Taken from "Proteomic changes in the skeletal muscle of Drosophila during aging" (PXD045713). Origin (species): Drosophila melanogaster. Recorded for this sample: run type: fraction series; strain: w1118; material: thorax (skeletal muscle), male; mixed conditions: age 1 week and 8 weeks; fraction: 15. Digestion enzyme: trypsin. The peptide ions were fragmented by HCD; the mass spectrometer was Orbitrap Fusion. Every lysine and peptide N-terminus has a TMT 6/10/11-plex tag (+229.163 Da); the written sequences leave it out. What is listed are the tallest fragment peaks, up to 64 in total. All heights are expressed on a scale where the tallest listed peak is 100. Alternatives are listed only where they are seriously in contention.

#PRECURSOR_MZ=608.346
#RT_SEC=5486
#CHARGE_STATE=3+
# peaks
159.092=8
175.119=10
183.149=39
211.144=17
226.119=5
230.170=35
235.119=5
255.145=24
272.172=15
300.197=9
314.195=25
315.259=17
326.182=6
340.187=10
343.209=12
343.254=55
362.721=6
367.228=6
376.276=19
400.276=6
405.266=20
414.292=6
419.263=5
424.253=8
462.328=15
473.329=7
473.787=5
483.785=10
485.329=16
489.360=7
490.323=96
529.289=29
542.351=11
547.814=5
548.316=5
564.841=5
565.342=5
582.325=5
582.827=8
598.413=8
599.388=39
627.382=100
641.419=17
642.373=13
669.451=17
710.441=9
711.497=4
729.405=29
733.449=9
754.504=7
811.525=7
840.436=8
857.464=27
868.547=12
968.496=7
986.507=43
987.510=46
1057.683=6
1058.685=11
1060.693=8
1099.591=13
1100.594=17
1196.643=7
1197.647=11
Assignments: 175.119 is y1 +R, 272.172 is y2 +P, 343.209 is y3 +A, 529.289 is y4 +W, 642.373 is y5 +I, 729.405 is y6 +S, 857.464 is y7 +Q, 986.507 is y8 +E, 1099.591 is y9 +L, 1196.643 is y10 +P, 343.254 is b1 +L, 490.323 is b2 +F, 627.382 is b3 +H, 314.195 is b3²⁺, 362.721 is b4²⁺ +P, 419.263 is b5²⁺ +L, 483.785 is b6²⁺ +E, 547.814 is b7²⁺ +Q, 255.145 is y2-NH3, 326.182 is y3-NH3, 840.436 is y7-NH3, 968.496 is y8-H2O, 582.325 is b8-H2O²⁺, 315.259 is a1, 462.328 is a2, 599.388 is a3, 183.149 is int. PL-CO, 211.144 is int. PL, 235.119 is int. HP, 340.187 is int. PLE, 159.092 is Imm-W, 230.170 is cleaved tag, 548.316 is b7²⁺+i, 987.510 is y8+i, 1100.594 is y9+i
Candidate peptides: {"LFHPLEQSIWAPR": "confident"}
Modified residues: only the fixed ones; Monoisotopic mass: 1822.0093 Da; Explained intensity: 75%; Order not fixed by the main ion series: none